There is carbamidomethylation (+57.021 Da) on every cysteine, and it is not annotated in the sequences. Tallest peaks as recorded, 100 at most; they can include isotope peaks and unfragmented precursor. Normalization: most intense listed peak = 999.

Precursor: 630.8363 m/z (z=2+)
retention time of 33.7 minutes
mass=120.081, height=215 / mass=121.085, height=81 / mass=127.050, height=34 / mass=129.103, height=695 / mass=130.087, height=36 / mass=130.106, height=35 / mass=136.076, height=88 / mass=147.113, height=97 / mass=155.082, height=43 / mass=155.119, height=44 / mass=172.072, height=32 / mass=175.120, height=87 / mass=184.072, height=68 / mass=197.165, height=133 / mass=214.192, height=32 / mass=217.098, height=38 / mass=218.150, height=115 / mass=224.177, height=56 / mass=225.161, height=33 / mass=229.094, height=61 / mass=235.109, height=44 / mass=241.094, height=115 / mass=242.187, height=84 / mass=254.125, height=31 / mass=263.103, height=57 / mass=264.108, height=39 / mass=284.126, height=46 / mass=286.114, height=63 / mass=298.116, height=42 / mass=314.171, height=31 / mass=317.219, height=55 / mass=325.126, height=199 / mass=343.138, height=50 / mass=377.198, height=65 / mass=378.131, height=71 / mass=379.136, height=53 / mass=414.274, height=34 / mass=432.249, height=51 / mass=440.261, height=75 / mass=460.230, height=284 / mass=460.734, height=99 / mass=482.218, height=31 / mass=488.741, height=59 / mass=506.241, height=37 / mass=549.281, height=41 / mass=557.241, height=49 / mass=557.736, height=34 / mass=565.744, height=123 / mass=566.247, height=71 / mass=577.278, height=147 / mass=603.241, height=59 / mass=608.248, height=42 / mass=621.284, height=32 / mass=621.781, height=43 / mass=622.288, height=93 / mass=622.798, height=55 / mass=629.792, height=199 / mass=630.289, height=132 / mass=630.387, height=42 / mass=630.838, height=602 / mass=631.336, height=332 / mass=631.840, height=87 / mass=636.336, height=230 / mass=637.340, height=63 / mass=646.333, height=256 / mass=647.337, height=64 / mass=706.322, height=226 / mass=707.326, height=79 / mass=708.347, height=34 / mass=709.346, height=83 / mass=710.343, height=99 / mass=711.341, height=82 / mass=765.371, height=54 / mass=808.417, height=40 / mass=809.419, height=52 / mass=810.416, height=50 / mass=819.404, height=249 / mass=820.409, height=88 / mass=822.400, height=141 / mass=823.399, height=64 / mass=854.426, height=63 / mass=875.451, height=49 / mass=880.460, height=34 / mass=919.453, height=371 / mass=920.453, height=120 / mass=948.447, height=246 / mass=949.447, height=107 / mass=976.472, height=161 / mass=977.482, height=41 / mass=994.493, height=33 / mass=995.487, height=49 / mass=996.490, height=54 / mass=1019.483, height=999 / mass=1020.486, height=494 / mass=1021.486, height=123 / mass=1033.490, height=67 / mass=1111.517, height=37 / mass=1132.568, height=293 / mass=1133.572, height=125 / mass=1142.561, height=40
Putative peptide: KIAEIEAEMAR
How sure: confident
Mods: none; Formula: C53H93N15O18S; Calculated monoisotopic mass: 1259.6544 Da; Explained intensity: 41%; Bonds covered: 9 of 10; Organism: Homo sapiens; Precursor neutral mass: 1259.658 Da; Stretches of unproven order: M9-A10
Peak identities: y1 = 175.120 | a2 = 214.192 | b2-H2O = 224.177 | b2-NH3 = 225.161 | b2 = 242.187 | IAE internal = 314.171 | y3 = 377.198 | y4 = 506.241 | y5 = 577.278 | p++ = 630.838 | p++ 13C = 631.336 | p++ 13C2 = 631.840 | y6 = 706.322 | y6 13C = 707.326 | y7 = 819.404 | y7 13C = 820.409 | y8 = 948.447 | y8 13C = 949.447 | y9 = 1019.483 | y9 13C = 1020.486 | y9 13C2 = 1021.486 | y10 = 1132.568 | y10 13C = 1133.572
Likely interfering peptide: GGGGGGPGEGFDVAK, 2+, precursor 631.30. Ions: y1 = 147.113 | b3 = 172.072 | y2 = 218.150 | b4 = 229.094 | b5 = 286.114 | y3 = 317.219 | b6 = 343.138 | y4 = 432.249 | y6 = 636.336 | y8 = 822.400 | y9 = 919.453 | y10 = 976.472

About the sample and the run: Derived from Homo sapiens. Fragmentation type: HCD.